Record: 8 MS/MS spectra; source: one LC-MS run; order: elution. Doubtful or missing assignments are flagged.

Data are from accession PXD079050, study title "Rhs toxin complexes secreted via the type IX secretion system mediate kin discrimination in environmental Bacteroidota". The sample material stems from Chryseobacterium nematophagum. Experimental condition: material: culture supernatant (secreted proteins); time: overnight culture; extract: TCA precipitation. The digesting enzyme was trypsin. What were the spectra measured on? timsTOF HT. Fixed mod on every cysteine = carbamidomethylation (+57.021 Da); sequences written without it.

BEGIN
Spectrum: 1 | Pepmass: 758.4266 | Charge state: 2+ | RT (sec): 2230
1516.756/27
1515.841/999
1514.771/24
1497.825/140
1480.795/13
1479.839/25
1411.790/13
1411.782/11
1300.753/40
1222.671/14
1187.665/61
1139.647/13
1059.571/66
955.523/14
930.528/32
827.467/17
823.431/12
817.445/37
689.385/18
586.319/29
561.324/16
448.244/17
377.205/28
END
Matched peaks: 377.205 [y3], 448.244 [y4], 561.324 [y5], 586.319 [b5], 689.385 [y6], 817.445 [y7], 827.467 [b7], 930.528 [y8], 955.523 [b8], 1059.571 [y9], 1139.647 [b10], 1187.665 [y10], 1300.753 [y11], 1515.841 [prec]
Proposed peptides: {"NTLKELQQLATEK": 0.99}
Error: +5.4 ppm
Cleavages seen: 9 of 12
Protein match: Uncharacterized protein (D1632_15450, A0A3M7L9R0)
Measured neutral mass: 1514.839 Da
Stretches of unproven order: N1-T2, T11-K13

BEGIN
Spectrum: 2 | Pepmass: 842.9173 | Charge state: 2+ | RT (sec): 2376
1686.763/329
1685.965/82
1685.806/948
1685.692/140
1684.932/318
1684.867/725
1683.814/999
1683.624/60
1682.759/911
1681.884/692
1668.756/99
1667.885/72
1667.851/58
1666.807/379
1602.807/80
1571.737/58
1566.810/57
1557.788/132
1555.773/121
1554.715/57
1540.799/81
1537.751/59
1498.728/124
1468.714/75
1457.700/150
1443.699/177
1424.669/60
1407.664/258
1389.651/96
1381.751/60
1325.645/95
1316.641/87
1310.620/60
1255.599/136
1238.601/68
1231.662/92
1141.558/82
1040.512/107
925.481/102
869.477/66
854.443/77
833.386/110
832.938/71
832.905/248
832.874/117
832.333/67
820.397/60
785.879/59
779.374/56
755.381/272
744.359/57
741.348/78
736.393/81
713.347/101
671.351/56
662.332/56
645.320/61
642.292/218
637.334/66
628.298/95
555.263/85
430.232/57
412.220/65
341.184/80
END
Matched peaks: 341.184 [b4-H2O], 412.220 [b5-H2O], 430.232 [b5], 555.263 [y5], 628.298 [y12 2+], 642.292 [y6], 645.320 [b7], 741.348 [y15-NH3 2+], 755.381 [y7], 854.443 [y8], 925.481 [y9], 1040.512 [y10], 1141.558 [y11], 1255.599 [y12], 1316.641 [b14-H2O], 1498.728 [y15]
Proposed peptides: {"SVTAANTDAVLSGFGM[Oxidation]K": 0.99}
Error: +3.7 ppm
Cleavages seen: 9 of 16
Protein match: 3-dehydroquinate dehydratase (aroQ, A0A3M7LG33)
Measured neutral mass: 1683.820 Da
Stretches of unproven order: S1-V2, T3-A5, G13-K17

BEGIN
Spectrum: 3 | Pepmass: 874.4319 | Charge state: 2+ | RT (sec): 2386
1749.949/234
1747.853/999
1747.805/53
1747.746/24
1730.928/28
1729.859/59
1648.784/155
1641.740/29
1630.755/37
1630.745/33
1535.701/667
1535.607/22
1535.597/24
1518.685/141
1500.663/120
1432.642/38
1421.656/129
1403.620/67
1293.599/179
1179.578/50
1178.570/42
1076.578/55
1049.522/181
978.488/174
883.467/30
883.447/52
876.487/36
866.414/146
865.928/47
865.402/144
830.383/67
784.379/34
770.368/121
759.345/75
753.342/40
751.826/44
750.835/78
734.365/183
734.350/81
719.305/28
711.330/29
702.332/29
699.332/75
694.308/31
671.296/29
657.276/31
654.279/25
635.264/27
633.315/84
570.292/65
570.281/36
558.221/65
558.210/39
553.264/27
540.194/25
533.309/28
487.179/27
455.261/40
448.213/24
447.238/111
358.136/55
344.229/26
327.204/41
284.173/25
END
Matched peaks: 284.173 [y2], 327.204 [b3], 358.136 [internal NQD], 447.238 [y3], 455.261 [b4], 487.179 [internal NQDE], 553.264 [b5-NH3], 570.292 [b5], 633.315 [y4], 699.332 [b6], 702.332 [y11-H2O 2+], 711.330 [y11 2+], 734.365 [y5], 753.342 [b7-NH3], 759.345 [y12-H2O 2+], 770.368 [b7], 865.402 [y6], 883.447 [b8], 978.488 [y7], 1049.522 [y8], 1178.570 [y9], 1179.578 [y9 M+1], 1293.599 [y10], 1421.656 [y11], 1518.685 [y12-NH3], 1535.701 [y12], 1630.755 [y13-H2O], 1648.784 [y13], 1747.853 [prec]
Proposed peptides: {"VINQDEALMTWYHK": 0.99}
Error: +5.3 ppm
Cleavages seen: 12 of 13
Protein match: Peptidase S8 (D1632_14605, A0A3M7L7S0)
Measured neutral mass: 1746.849 Da
Stretches of unproven order: H13-K14

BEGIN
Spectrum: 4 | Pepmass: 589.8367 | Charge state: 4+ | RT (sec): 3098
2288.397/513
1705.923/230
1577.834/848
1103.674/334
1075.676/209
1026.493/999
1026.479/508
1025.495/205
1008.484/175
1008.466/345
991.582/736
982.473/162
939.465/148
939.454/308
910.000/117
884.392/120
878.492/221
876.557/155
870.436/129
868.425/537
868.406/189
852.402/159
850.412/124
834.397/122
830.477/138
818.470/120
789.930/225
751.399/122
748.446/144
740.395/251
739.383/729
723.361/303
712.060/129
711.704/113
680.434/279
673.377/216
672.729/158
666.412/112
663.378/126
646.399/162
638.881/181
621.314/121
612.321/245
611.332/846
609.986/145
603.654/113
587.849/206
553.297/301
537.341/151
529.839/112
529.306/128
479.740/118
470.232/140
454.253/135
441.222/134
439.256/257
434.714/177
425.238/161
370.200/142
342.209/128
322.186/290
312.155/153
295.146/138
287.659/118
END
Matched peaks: 295.146 [y2-NH3], 312.155 [internal DPV], 370.200 [y6 2+], 425.238 [internal IDPV], 434.714 [y7 2+], 439.256 [b4], 441.222 [y3], 470.232 [y8 2+], 611.332 [y5], 739.383 [y6], 850.412 [y7-H2O], 868.425 [y7], 876.557 [b8], 910.000 [y16 2+], 939.465 [y8], 1008.484 [y9-H2O], 1026.493 [y9], 1577.834 [y14], 1705.923 [y15]
Proposed peptides: {"LIDPVLKPVELLSAEQGIEHR": 0.99}
Error: +0.6 ppm
Cleavages seen: 11 of 20
Measured neutral mass: 2355.318 Da
Stretches of unproven order: L1-P4, V9-L12, G17-I18, E19-R21

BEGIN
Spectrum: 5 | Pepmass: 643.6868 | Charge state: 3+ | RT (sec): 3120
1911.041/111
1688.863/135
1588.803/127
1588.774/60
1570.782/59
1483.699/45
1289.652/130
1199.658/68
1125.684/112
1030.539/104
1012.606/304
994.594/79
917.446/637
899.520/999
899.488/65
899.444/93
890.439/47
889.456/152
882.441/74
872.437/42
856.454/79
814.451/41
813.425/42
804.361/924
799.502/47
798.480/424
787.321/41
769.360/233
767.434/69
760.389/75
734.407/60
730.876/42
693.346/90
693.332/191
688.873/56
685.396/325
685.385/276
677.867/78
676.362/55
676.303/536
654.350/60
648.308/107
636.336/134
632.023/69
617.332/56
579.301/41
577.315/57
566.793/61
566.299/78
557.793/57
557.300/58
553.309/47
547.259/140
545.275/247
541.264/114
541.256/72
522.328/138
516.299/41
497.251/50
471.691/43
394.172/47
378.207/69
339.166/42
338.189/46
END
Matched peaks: 394.172 [b6-NH3 2+], 522.328 [y4], 541.264 [internal TIYY], 547.259 [b4], 566.299 [b9 2+], 648.308 [a5], 676.303 [b5], 685.396 [y5], 798.480 [y6], 804.361 [b6], 889.456 [a7], 899.444 [b7-H2O], 899.520 [y7], 917.446 [b7], 994.594 [y8-H2O], 1012.606 [y8], 1030.539 [b8], 1125.684 [y9], 1570.782 [b12]
Proposed peptides: {"FRENEQLLTIYYIVK": 0.99}
Error: -1.1 ppm
Cleavages seen: 9 of 14
Measured neutral mass: 1928.039 Da
Stretches of unproven order: F1-N4, I13-K15
Apparently also in the isolation window: VVHDNFGIVEGLMTTVHATTATQK, 4+, precursor 643.08. Ions: 769.360 [b7], 882.441 [b8], 1289.652 [y12], 1588.803 [y15]

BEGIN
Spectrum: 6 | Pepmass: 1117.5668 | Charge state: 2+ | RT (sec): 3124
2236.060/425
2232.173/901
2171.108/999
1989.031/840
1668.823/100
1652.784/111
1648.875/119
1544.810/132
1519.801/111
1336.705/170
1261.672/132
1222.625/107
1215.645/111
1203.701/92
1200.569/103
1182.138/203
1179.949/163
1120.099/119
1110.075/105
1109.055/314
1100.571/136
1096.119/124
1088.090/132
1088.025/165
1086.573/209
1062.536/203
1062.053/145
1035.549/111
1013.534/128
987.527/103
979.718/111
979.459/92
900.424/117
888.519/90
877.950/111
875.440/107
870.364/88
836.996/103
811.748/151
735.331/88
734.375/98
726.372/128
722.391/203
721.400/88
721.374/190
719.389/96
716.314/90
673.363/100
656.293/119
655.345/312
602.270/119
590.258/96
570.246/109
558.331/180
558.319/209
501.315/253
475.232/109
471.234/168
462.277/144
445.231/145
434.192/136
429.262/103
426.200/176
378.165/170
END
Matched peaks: 558.319 [y5], 570.246 [b5-NH3], 716.314 [b6], 721.400 [y6], 900.424 [b8], 1013.534 [b9], 1035.549 [y9], 1109.055 [prec-NH3 2+], 1989.031 [y18]
Proposed peptides: {"NMPMIELAIADNSIYPEKGK": 0.90}
Error: +3.0 ppm
Cleavages seen: 7 of 19
Measured neutral mass: 2233.119 Da
Stretches of unproven order: N1-M2, P3-E6, L7-A8, A10-D11, N12-I14, P16-K20

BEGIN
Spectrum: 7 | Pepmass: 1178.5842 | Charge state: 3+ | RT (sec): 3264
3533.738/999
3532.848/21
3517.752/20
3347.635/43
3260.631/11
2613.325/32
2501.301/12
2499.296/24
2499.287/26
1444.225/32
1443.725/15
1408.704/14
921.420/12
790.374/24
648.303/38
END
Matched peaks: 648.303 [b6], 790.374 [b8], 921.420 [b9], 1443.725 [y26 2+], 1444.225 [y26 2+ M+1], 2499.287 [y22], 2613.325 [y23], 3260.631 [y29], 3347.635 [y30], 3533.738 [prec]
Proposed peptides: {"SVSM[Oxidation]QVAAMNPIALDETAVSQETIDKELEIER": 0.60}
Measured neutral mass: 3532.731 Da

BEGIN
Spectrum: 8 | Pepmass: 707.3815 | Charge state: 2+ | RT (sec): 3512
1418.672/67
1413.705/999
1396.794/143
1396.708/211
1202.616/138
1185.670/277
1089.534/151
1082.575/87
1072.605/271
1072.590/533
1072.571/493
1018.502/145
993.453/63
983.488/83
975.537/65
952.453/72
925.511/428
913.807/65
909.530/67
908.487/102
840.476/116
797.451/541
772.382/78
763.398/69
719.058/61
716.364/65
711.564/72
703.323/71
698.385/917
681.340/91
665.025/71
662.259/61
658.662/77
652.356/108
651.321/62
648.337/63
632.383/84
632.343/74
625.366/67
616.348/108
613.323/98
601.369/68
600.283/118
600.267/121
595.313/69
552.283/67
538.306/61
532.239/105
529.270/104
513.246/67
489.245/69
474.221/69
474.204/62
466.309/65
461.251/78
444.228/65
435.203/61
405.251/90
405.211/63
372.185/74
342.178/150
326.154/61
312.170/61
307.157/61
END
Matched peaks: 342.178 [b3], 405.211 [internal GLAY], 461.251 [a4], 489.245 [b4], 600.283 [b5-NH3], 698.385 [y6], 716.364 [b6], 797.451 [y7], 908.487 [y8-NH3], 925.511 [y8], 1072.590 [y9], 1185.670 [y10]
Proposed peptides: {"NNLFQVGLAYKF": 0.90}
Error: +2.3 ppm
Cleavages seen: 5 of 11
Measured neutral mass: 1412.748 Da
Stretches of unproven order: G7-F12